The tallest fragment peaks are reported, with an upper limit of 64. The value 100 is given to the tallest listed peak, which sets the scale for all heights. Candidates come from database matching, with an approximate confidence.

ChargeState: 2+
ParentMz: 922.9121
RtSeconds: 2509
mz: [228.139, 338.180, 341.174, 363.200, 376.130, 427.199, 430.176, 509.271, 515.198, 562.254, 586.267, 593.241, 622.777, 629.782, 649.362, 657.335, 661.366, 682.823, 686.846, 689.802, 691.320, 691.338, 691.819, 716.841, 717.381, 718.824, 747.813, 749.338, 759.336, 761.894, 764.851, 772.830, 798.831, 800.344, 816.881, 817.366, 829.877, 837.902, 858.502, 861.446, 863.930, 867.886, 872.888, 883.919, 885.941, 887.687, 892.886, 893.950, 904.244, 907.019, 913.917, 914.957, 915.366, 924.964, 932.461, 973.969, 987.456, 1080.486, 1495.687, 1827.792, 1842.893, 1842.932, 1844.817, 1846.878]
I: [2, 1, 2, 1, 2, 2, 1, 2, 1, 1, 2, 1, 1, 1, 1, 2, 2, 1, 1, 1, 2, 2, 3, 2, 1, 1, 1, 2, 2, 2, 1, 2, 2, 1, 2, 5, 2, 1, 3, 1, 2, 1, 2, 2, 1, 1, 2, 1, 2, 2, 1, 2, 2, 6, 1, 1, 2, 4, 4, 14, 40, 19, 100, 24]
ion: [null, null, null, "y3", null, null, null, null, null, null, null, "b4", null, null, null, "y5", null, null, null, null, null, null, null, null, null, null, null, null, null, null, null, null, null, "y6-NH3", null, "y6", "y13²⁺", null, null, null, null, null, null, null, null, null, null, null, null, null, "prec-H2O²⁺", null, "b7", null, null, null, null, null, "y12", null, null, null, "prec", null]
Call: WYDQGHQIC(+57.02)FFTSR (very likely)
Calculated mass: 1843.8100 Da
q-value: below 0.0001
Order taken from the database: D3-Q4, G5-Q7, T12-R14

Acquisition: Species: Chryseobacterium nematophagum. Experimental condition: material: culture supernatant (secreted proteins); genotype: wild type; time: overnight culture; extract: TCA precipitation. The digest was prepared with trypsin. The instrument used was timsTOF HT.